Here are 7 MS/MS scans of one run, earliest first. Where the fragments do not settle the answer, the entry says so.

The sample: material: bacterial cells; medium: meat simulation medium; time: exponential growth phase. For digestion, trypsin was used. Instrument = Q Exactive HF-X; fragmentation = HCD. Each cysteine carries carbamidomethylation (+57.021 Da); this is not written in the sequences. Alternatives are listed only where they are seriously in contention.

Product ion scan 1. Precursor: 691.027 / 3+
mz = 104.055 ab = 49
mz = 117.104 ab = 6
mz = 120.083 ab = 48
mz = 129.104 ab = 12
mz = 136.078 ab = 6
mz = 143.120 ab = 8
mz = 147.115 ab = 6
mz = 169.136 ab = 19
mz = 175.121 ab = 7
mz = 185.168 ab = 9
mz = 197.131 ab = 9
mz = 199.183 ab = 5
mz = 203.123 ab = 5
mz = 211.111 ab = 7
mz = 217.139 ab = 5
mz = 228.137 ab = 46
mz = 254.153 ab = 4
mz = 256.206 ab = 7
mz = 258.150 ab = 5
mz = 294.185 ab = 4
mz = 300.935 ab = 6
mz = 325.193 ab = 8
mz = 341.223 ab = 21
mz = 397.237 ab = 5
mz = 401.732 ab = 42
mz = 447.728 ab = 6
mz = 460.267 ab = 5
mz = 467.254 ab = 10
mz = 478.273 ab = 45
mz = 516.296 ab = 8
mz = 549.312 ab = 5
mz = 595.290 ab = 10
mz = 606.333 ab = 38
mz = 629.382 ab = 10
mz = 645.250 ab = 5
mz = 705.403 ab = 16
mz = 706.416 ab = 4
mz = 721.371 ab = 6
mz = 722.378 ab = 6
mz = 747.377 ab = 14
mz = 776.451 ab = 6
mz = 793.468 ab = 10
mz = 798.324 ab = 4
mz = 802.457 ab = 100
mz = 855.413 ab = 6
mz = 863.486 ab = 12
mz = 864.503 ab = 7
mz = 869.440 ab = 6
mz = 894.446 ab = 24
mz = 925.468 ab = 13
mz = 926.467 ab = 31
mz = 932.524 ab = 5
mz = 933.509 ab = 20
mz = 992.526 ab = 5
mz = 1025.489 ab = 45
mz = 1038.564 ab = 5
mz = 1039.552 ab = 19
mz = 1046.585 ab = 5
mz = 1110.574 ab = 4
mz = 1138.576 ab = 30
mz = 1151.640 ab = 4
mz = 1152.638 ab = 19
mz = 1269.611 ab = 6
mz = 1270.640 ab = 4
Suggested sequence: KVDFQEFMIMPVGAPSFK (secure, 99%)
Peak annotations:
- 104.06: M immonium
- 120.08: F immonium
- 129.10: y1-H2O
- 147.12: y1
- 169.14: internal PV-CO
- 197.13: internal PV
- 228.14: internal VGA
- 254.15: internal PVG
- 294.19: y2
- 325.19: b3-H2O
- 401.73: y8++
- 447.73: b7++
- 467.25: y9++
- 478.27: y4
- 549.31: y5
- 606.33: y6
- 705.40: y7
- 747.38: b6
- 802.46: y8
- 894.45: b7
- 1025.49: b8
- 1046.59: y10
- 1110.57: a9
- 1138.58: b9
- 1269.61: b10

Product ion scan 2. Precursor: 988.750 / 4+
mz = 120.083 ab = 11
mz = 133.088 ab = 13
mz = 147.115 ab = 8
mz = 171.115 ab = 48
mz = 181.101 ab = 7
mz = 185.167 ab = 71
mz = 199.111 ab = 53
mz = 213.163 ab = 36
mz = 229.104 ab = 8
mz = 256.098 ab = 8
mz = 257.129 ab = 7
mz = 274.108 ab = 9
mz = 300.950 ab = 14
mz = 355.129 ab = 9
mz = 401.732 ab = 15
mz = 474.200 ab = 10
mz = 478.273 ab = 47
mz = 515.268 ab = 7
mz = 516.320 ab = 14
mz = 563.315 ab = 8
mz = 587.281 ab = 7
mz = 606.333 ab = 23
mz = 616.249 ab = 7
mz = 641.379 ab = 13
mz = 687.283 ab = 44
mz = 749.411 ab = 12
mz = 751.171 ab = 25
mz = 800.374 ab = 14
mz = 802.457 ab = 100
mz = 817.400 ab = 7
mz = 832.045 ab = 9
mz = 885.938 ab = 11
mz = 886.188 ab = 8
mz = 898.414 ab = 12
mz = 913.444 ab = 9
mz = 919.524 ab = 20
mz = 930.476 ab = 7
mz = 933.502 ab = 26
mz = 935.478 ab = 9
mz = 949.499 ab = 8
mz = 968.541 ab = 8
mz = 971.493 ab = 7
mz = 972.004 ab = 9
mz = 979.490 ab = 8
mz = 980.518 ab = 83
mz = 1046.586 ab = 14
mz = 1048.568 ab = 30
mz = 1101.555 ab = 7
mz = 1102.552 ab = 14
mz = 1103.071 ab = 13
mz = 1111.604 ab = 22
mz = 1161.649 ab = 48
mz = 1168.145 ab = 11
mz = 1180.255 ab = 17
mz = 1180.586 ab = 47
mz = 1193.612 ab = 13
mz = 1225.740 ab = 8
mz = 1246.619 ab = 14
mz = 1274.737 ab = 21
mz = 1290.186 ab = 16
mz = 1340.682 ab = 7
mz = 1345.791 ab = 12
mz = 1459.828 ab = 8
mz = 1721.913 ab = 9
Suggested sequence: VLPTPMMNIINGGSHADNKVDFQEFM(ox)IMPVGAPSFK picked at isotope +3 (uncertain, 55%) / VLPTPMMN(deam)IINGGSHADNKVDFQEFM(ox)IMPVGAPSFK picked at isotope +2 (outside chance, 15%) / VLPTPMMNIIN(deam)GGSHADNKVDFQEFM(ox)IMPVGAPSFK picked at isotope +2 (outside chance, 5%) / VLPTPMMNIINGGSHADNKVDFQ(deam)EFM(ox)IMPVGAPSFK picked at isotope +2 (outside chance, 5%) / other (outside chance, 20%)
Peak annotations (best match):
- 120.08: F immonium
- 147.12: y1
- 185.17: a2
- 213.16: b2
- 401.73: y8++
- 478.27: y4
- 606.33: y6
- 802.46: y8
- 933.50: y9
- 972.00: prec-CH4SO++++
- 1046.59: y10
- 1193.61: y11
- 1340.68: y12

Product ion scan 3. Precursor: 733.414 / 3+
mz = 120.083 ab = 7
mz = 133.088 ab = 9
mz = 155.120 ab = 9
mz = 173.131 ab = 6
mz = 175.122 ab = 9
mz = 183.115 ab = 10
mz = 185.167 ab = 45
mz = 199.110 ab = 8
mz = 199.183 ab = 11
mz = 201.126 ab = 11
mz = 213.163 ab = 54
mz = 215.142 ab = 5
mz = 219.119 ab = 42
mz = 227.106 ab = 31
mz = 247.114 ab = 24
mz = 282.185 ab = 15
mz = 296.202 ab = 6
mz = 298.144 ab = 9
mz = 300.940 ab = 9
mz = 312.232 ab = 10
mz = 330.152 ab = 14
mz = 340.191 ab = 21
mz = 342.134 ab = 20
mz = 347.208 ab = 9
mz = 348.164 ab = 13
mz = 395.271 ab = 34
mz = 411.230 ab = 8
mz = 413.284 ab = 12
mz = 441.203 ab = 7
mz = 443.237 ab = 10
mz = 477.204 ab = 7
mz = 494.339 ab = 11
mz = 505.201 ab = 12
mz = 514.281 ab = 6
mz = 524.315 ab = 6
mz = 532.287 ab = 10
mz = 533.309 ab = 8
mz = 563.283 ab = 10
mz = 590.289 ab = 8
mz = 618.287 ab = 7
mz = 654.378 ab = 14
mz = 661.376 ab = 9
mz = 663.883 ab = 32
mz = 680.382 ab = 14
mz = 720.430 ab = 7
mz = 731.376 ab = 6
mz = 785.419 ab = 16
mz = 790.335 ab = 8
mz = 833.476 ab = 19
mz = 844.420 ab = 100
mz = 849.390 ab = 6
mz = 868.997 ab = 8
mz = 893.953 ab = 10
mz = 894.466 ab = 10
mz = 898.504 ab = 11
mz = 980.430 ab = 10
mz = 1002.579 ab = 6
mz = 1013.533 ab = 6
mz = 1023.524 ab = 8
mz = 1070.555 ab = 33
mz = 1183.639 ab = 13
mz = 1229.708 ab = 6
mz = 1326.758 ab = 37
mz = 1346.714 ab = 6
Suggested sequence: M(ox)VTIAPELPGGIDLIHYLTK picked at isotope +1 (secure, 99%)
Peak annotations:
- 183.12: b2-CH4SO
- 219.12: a2
- 247.11: b2
- 282.19: internal IAP
- 298.14: internal APE
- 330.15: b3-H2O
- 340.19: internal PEL
- 348.16: b3
- 411.23: internal IAPE
- 443.24: b4-H2O
- 514.28: b5-H2O
- 524.32: y4
- 532.29: b5
- 661.38: y5
- 663.88: y12++
- 720.43: y13++
- 833.48: y15++
- 869.00: y16++
- 1002.58: y8
- 1229.71: y11
- 1326.76: y12

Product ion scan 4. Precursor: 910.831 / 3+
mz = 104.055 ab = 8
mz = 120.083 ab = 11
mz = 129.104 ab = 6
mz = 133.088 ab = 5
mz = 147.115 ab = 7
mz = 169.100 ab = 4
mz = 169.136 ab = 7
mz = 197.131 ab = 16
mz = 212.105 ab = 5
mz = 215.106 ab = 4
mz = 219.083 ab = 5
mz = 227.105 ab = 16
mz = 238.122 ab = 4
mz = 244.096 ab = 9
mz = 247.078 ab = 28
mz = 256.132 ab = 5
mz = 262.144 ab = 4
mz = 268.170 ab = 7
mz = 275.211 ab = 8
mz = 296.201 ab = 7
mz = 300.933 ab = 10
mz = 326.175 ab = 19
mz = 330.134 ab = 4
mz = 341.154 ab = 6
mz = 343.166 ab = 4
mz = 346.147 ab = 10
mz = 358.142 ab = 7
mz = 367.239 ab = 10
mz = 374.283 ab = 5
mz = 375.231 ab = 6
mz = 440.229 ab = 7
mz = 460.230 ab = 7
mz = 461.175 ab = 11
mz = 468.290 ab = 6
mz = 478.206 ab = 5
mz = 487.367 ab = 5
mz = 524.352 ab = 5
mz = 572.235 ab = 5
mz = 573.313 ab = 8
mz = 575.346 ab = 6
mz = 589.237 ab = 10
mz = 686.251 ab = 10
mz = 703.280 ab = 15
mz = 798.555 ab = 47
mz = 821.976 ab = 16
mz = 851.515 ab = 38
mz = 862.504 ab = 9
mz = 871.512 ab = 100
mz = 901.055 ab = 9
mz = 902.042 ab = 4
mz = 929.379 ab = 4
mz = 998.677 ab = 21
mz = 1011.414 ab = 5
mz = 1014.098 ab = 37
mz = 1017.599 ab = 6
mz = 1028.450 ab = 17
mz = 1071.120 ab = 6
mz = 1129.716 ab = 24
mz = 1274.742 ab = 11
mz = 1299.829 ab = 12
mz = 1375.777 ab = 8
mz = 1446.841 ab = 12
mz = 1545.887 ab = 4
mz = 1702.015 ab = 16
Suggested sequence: MDVDQNPEVPASFGIMSIPTLLVKK picked at isotope +1 (secure, 99%)
Peak annotations:
- 104.06: M immonium
- 120.08: F immonium
- 129.10: y1-H2O
- 147.12: y1
- 169.10: internal PA
- 169.14: internal VP-CO
- 197.13: internal VP
- 212.11: internal NP
- 215.11: internal DV
- 219.08: a2
- 227.11: internal PE
- 238.12: internal PAS-H2O
- 244.10: internal DQ
- 247.08: b2
- 256.13: internal PAS
- 268.17: internal VPA
- 275.21: y2
- 326.18: internal PEV
- 330.13: internal DVD
- 343.17: internal VDQ
- 346.15: b3
- 358.14: internal DQN
- 374.28: y3
- 461.18: b4
- 487.37: y4
- 524.35: internal PTLLV
- 573.31: internal PASFGI
- 589.24: b5
- 686.25: b6-NH3
- 703.28: b6
- 798.56: y7
- 851.52: y16++
- 901.06: y17++
- 929.38: b8
- 998.68: y9
- 1011.41: b9-NH3
- 1014.10: y19++
- 1028.45: b9
- 1071.12: y20++
- 1129.72: y10
- 1299.83: y12
- 1702.02: y16

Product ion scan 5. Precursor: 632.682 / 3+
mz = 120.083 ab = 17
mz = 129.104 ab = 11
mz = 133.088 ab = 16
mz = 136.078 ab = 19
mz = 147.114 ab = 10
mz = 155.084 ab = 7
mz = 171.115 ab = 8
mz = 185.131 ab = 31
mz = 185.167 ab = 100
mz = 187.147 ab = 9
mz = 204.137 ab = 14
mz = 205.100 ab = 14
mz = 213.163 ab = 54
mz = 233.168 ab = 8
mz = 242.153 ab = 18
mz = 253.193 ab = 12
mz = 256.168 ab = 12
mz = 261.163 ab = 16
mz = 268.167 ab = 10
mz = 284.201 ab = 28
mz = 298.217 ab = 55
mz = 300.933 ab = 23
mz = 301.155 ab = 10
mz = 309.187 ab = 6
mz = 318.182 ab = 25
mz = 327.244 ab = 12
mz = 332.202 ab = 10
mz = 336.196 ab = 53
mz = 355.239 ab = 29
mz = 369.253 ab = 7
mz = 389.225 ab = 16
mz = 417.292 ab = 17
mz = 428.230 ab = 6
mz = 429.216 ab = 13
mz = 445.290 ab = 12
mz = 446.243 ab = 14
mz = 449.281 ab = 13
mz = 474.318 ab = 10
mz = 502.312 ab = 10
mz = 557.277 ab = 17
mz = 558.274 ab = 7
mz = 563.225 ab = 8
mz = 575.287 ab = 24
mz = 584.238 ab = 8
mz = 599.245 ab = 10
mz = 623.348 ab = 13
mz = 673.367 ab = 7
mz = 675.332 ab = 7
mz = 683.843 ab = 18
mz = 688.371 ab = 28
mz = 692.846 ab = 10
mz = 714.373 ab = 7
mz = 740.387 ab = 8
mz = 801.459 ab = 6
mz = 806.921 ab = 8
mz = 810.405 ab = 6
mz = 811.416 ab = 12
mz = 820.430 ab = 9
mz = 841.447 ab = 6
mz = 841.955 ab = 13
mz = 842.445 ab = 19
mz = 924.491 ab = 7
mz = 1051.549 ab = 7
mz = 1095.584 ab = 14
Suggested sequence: IVAALPTLEYILEQNGK with an aluminium ion in place of three protons (+23.958 Da) (unlocalised) (uncertain, 45%) / IVAALPTIEYILEQNGK with an aluminium ion in place of three protons (+23.958 Da) (unlocalised) (uncertain, 45%)
Peak annotations (best match):
- 129.10: y1-H2O
- 136.08: Y immonium
- 147.11: y1
- 171.12: internal VA
- 185.13: internal AL
- 185.17: a2
- 204.14: y2
- 213.16: b2
- 242.15: internal VAA
- 256.17: internal AAL
- 284.20: b3
- 301.16: y3-NH3
- 318.18: y3
- 327.24: a4
- 355.24: b4
- 428.23: y4-H2O
- 429.22: y4-NH3
- 446.24: y4
- 557.28: y5-H2O
- 575.29: y5
- 688.37: y6
- 801.46: y7
- 806.92: y14++
- 842.45: y15++
- 1095.58: b10

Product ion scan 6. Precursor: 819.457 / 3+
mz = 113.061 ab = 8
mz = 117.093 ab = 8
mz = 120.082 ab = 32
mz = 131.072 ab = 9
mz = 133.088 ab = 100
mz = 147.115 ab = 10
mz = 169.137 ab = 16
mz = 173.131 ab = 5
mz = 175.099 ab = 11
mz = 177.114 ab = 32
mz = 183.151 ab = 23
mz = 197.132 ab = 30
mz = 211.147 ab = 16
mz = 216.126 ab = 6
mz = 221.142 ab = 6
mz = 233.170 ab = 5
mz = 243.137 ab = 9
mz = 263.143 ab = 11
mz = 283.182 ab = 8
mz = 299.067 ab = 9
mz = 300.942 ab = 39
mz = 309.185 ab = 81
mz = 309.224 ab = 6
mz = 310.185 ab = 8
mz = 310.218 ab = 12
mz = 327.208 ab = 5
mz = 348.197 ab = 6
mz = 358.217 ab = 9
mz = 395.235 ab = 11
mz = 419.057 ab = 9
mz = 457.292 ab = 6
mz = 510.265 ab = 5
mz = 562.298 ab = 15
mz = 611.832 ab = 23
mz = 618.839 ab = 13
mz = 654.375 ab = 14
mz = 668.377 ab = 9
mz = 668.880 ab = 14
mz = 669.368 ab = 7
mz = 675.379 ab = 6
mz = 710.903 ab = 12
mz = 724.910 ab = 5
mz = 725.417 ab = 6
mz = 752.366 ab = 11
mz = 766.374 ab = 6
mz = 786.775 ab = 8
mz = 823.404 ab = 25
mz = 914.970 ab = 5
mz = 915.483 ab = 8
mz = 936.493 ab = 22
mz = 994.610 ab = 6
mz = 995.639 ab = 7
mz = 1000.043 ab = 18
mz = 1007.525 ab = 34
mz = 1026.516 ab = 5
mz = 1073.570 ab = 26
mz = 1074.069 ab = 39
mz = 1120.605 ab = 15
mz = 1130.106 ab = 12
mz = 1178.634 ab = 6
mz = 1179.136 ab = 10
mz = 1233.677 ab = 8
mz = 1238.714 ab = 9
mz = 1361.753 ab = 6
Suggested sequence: VPIFGICLGHQLIALANGADTFK picked at isotope +1 (secure, 99%)
Peak annotations:
- 120.08: F immonium
- 147.12: y1
- 169.14: a2
- 197.13: b2
- 310.22: b3
- 358.22: internal PIF
- 395.24: y3
- 457.29: b4
- 510.27: y4
- 611.83: b11++
- 668.38: b12++
- 668.88: b12++ isotope
- 724.91: b13++
- 725.42: b13++ isotope
- 752.37: y7
- 823.40: y8
- 914.97: y17++
- 936.49: y9
- 1000.04: y19++
- 1007.53: y10
- 1073.57: y20++
- 1074.07: y20++ isotope
- 1120.61: y11
- 1130.11: y21++
- 1178.63: y22++
- 1179.14: y22++ isotope
- 1233.68: y12
- 1361.75: y13

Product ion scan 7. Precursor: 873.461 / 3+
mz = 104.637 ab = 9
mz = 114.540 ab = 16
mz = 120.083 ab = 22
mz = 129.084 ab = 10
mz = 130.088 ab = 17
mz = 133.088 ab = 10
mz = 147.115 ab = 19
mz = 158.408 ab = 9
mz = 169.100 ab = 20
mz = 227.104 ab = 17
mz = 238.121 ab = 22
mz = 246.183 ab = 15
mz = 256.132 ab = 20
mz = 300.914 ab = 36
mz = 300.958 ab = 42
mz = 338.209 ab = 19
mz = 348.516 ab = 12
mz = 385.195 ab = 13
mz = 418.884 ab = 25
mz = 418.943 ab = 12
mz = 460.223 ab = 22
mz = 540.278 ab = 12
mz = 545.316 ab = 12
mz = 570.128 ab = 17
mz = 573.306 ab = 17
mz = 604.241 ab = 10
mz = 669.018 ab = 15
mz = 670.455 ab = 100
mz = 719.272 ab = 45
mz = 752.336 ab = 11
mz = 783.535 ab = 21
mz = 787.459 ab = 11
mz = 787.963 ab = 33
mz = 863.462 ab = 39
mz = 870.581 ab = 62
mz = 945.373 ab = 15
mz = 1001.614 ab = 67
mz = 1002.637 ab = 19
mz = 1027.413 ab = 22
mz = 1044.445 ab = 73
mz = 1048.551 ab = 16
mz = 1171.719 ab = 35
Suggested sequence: M(ox)DVDQNPEVPASFGIMSIPTLLVK picked at isotope +1 (probable, 90%)
Peak annotations:
- 120.08: F immonium
- 130.09: y1-NH3
- 147.12: y1
- 169.10: internal PA
- 227.10: internal PE
- 238.12: internal PAS-H2O
- 246.18: y2
- 256.13: internal PAS
- 460.22: internal PASFG
- 573.31: internal PASFGI
- 670.46: y6
- 719.27: b6
- 783.54: y7
- 787.46: y15++
- 787.96: y15++ isotope
- 870.58: y8
- 945.37: b8
- 1001.61: y9
- 1027.41: b9-NH3
- 1044.45: b9
- 1171.72: y11